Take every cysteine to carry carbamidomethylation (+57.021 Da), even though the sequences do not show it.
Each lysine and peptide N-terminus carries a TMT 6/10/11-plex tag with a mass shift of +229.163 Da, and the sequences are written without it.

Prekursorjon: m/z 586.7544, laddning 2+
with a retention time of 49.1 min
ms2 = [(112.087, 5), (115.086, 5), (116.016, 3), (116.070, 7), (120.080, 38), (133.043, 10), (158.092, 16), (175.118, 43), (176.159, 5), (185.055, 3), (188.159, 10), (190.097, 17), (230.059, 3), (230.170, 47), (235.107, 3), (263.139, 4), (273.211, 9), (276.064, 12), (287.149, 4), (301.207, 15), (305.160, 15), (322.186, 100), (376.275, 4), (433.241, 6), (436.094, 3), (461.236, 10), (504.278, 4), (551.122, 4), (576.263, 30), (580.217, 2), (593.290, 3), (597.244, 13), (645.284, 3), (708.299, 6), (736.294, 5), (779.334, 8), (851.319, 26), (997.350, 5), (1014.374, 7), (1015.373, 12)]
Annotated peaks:
112.087  R-NH3 immonium
120.080  F immonium
133.043  C(cam) immonium
158.092  y1-NH3
175.118  y1
230.170  intact tag
273.211  a1
276.064  int(CD)
301.207  b1
305.160  y2-NH3
322.186  y2
433.241  a2
436.094  int(CDC)
461.236  b2
551.122  int(CDCD)
576.263  b3
580.217  y4-NH3
597.244  y4
708.299  a4
736.294  b4
851.319  b5
Possible sequences:
* ACDCDFR, 0.99
Elemental formula: C44[13C]4H74N13[15N]O16S2; Theoretical neutral mass: 1171.4953 Da; Cleavages seen: 6 of 6; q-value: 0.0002; Neutral mass: 1171.494 Da

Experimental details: The sample originates from Homo sapiens. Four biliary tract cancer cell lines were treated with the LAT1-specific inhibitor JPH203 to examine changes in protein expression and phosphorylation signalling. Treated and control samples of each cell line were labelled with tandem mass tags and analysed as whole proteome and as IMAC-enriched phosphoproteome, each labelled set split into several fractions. Experimental condition: strain: KKU-213; material: biliary tract cancer cells; extract: whole proteome. Protease for the digest: trypsin. Analysis was carried out on Q Exactive.